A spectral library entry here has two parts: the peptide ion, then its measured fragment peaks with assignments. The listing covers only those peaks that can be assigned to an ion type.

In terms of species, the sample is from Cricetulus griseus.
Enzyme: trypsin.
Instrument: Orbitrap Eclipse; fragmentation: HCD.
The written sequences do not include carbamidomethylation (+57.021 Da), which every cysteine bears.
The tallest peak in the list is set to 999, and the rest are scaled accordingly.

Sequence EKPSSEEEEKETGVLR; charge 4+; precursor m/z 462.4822
157.0973(108) "GV internal"
175.1191(439) "y1"
185.0922(133) "PS internal"
199.0716(192) "SE-H2O internal"
213.0872(94) "ET-H2O internal"
217.0822(107) "SE internal"
231.0978(136) "ET internal"
240.1346(850) "b2-H2O"
241.0822(254) "EE-H2O internal"
258.1451(216) "b2"
259.0929(135) "EE internal"
271.1766(100) "y2-NH3"
288.2034(999) "y2"
337.1876(127) "b3-H2O"
355.1982(76) "b3"
369.1773(145) "EEK-H2O internal"
387.1887(90) "EEK internal"
387.2721(348) "y3"
401.1676(127) "PSSE internal"
401.7433(377) "y7++"
424.2195(362) "b4-H2O"
440.2189(149) "y11+++"
444.2933(933) "y4"
457.2591(444) "y8-H2O++"
466.2641(216) "y8++"
488.2352(96) "EKET internal"
511.2515(496) "b5-H2O"
521.7808(927) "y9-H2O++"
529.2634(89) "b5"
530.2095(94) "PSSEE internal"
530.5941(116) "y14+++"
530.7858(271) "y9++"
545.3414(944) "y5"
586.3019(955) "y10-H2O++"
595.3071(754) "y10++"
640.2937(353) "b6-H2O"
650.8227(250) "y11-H2O++"
656.3727(166) "y6-H2O"
658.3055(88) "b6"
659.8281(134) "y11++"
674.3832(942) "y6"
703.3445(67) "y12++"
746.8598(94) "y13++"
769.3351(97) "b7-H2O"
802.4781(273) "y7"
931.5206(117) "y8"
1027.4204(94) "b9-H2O"
Confidence: very strong

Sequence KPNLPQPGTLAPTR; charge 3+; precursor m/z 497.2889
175.1193(554) "y1"
226.1555(122) "b2"
238.1191(124) "PGT-H2O internal"
256.1298(171) "PGT internal"
325.1879(235) "PNL internal"
356.1940(137) "y3-NH3"
373.2204(925) "y3"
397.7306(531) "y8-H2O++"
406.7357(351) "y8++"
436.2562(126) "b4-NH3"
444.2571(882) "y4"
453.2828(999) "b4"
481.2415(201) "PQPGT internal"
550.3365(362) "b5"
557.3419(559) "y5"
594.3259(294) "PQPGTL internal"
658.3894(341) "y6"
678.3936(958) "b6"
697.4005(242) "y7-H2O"
715.4107(428) "y7"
794.4543(829) "y8-H2O"
812.4632(967) "y8"
Confidence: very strong

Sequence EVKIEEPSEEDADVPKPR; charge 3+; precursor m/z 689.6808
175.1191(83) "y1"
201.1236(223) "a2"
226.1553(57) "PK internal"
229.1186(41) "b2"
243.1343(46) "IE internal"
249.1637(227) "y4++"
272.1721(157) "y2"
298.6982(118) "y5++"
339.2033(44) "b3-H2O"
356.2116(46) "y6++"
357.2141(50) "b3"
391.7306(84) "y7++"
400.2678(43) "y3"
443.1780(56) "EEPS internal"
449.2437(58) "y8++"
452.2874(118) "b4-H2O"
470.2981(112) "b4"
497.3203(999) "y4"
500.2722(65) "KIEE internal"
513.7665(43) "y9++"
558.2057(114) "PSEED internal"
581.3308(75) "b5-H2O"
596.3893(306) "y5"
599.3406(68) "b5"
613.6439(205) "y16+++"
661.3226(50) "y12-H2O++"
670.3293(575) "y12++"
683.6750(370) "precursor-H2O+++"
710.3732(180) "b6-H2O"
711.4162(214) "y6"
725.8454(116) "y13-H2O++"
728.3837(121) "b6"
734.8505(75) "y13++"
736.3298(39) "b13++"
782.4533(156) "y7"
790.3672(90) "y14-H2O++"
799.3730(202) "y14++"
855.9138(198) "y15++"
889.4374(58) "b16-H2O++"
894.4565(53) "b8-H2O"
897.4807(200) "y8"
919.9616(96) "y16++"
1023.4957(113) "b9-H2O"
1026.5232(133) "y9"
1041.5115(47) "b9"
1155.5645(53) "y10"
1242.5984(55) "y11"
1267.5717(47) "b11-H2O"
1339.6481(85) "y12"
1453.6350(80) "b13-H2O"
1471.6448(91) "b13"
Confidence: very strong

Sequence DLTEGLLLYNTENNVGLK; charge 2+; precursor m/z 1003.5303
197.1286(30) "LT-H2O internal"
201.1237(111) "a2"
213.0875(30) "TE-H2O internal"
215.1393(32) "LT internal"
229.1187(100) "b2"
231.0979(45) "TE internal"
260.1971(27) "y2"
270.1086(31) "TEG-H2O internal"
284.1977(42) "GLL internal"
288.1193(102) "TEG internal"
300.1560(49) "EGL internal"
312.1560(121) "b3-H2O"
317.2189(244) "y3"
330.1666(67) "b3"
401.2038(63) "LTEG internal"
413.2417(27) "EGLL internal"
416.2874(73) "y4"
441.1992(70) "b4-H2O"
498.2202(154) "b5-H2O"
516.2316(179) "b5"
530.3317(85) "y5"
601.3198(113) "a6"
611.3050(312) "b6-H2O"
629.3155(311) "b6"
644.3738(122) "y6"
714.4060(70) "a7"
724.3892(186) "b7-H2O"
742.3996(267) "b7"
773.4166(83) "y7"
837.4727(72) "b8-H2O"
855.4756(68) "b8"
874.4650(163) "y8"
988.5068(439) "y9"
1018.5413(37) "b9"
1133.5621(62) "y10-H2O"
1134.5454(130) "y10-NH3"
1151.5710(999) "y10"
1247.6281(111) "y11-NH3"
1264.6544(778) "y11"
1360.7135(56) "y12-NH3"
1377.7373(477) "y12"
1490.8203(74) "y13"
1530.8104(26) "y14-NH3"
1547.8411(166) "y14"
1676.8800(27) "y15"
Confidence: very strong